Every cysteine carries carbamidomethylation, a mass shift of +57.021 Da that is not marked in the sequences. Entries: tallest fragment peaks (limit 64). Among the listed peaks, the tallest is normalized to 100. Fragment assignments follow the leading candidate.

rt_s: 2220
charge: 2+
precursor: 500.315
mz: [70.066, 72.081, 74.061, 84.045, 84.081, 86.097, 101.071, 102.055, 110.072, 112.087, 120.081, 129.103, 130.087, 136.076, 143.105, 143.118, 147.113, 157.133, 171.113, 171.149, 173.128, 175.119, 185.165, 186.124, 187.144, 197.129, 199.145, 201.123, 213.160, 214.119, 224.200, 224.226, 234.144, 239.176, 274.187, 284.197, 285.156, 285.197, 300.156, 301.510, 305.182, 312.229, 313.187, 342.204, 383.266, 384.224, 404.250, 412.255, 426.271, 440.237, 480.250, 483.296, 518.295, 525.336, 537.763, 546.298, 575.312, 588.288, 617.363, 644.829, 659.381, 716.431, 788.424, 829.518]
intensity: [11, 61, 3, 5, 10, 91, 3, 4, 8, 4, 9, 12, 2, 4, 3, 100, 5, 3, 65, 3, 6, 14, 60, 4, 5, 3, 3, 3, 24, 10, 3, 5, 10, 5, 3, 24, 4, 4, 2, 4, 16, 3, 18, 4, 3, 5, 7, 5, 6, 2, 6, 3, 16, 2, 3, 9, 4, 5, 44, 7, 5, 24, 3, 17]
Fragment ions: y1 +K at 147.113, y2 +S at 234.144, y3 +A at 305.182, y4 +V at 404.250, y5 +N at 518.295, y6 +V at 617.363, y7 +V at 716.431, y8 +L at 829.518, b2 +AV at 171.113, b3 +L at 284.197, b4 +V at 383.266, y1-H2O at 129.103, y1-NH3 at 130.087, a2 at 143.118, internal VV-CO at 171.149, internal VL-CO at 185.165, internal VN-CO at 186.124, internal VV at 199.145, internal VL at 213.160, internal VN at 214.119, internal NVA at 285.156, internal VLV at 312.229, internal VVN at 313.187, internal VNVA at 384.224, internal VVNV at 412.255, internal LVVN at 426.271, immonium V at 72.081, immonium K-NH3 at 84.081, immonium L/I at 86.097
Peptide: AVLVVNVASK
ID confidence: 0.99
PTMs: none | Molecular formula: C45H82N12O13 | Calculated monoisotopic mass: 998.6124 Da | Share of listed intensity explained: 80% | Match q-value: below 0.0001 | Protein match: Glutathione peroxidase (OGH68_04580, A0ABY6I1F9) | Residues: 25-34 | Taxon: Streptomyces peucetius

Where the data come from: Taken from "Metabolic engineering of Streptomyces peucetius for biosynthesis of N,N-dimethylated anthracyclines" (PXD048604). The sample derives from Streptomyces peucetius subsp. caesius. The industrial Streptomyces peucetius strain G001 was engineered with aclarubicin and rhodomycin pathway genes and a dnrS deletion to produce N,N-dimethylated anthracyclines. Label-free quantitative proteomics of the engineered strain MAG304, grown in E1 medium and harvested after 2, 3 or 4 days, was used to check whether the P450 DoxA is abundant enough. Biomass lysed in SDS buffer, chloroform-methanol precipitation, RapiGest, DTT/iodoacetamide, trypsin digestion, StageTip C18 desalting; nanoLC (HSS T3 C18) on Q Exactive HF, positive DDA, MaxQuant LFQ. The protease used was trypsin. The instrument was Q Exactive HF, and the fragmentation method was HCD.